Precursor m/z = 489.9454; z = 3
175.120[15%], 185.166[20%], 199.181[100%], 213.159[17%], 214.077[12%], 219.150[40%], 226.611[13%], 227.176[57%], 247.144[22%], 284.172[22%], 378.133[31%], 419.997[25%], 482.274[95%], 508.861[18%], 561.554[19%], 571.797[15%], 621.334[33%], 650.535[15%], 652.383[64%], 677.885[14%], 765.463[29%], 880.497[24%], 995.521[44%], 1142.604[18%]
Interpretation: LLVFDDLGLPTHK
Confidence in the match: almost certain
Not ruled out: none
Theoretical neutral mass: 1466.8133 Da
Intensity explained: 85%
Backbone bonds with an ion: 9 of 12
Observed mass: 1466.814 Da
Order not shown by the fragments: G8-L9, P10-T11, H12-K13
Matched peaks: 185.17 (LV-CO internal); 199.18 (a_2); 213.16 (LV internal); 219.15 (VF-CO internal); 227.18 (b_2); 247.14 (VF internal); 284.17 (y_2); 378.13 (FDD internal); 482.27 (y_4); 571.80 (y_10^2); 621.33 (y_11^2); 652.38 (y_6); 677.89 (y_12^2); 765.46 (y_7); 880.50 (y_8); 995.52 (y_9); 1142.60 (y_10)

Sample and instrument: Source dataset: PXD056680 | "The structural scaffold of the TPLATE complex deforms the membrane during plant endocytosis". This one is from Arabidopsis thaliana. Cleaved with trypsin.